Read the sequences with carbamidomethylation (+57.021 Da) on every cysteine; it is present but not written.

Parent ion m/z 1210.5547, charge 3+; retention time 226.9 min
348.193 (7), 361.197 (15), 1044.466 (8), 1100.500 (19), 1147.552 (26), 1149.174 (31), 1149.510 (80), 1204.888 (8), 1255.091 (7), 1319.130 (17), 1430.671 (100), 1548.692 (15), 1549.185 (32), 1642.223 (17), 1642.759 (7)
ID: AIYWNDDDKGTTYREEEIPADMVELANEWR
Match confidence: 60%
Also possible: nothing close
Measured neutral mass: 3628.642 Da
Ions assigned: 348.193 b3; 361.197 y2; 1100.500 b18^2; 1147.552 y9; 1149.174 y28^3; 1149.510 y28^3 iso1; 1204.888 parent-NH3^3; 1255.091 y21^2; 1319.130 y22^2; 1430.671 y12; 1548.692 y26^2; 1549.185 y26^2 iso1

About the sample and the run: Sample: Pseudomonas putida KT2440. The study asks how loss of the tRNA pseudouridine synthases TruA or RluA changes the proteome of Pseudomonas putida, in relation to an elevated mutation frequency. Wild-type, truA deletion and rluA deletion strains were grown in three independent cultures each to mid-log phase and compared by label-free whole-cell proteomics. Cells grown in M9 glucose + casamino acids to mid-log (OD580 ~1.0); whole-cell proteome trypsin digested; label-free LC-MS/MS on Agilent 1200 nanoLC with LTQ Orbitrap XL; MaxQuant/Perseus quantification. The sample: strain: PaW85 (KT2440 isogenic); material: whole cells; genotype: rluA deletion; medium: M9 glucose + casamino acids; time: mid-log phase. Enzymatic digestion was performed using trypsin. MS/MS acquired on LTQ Orbitrap XL.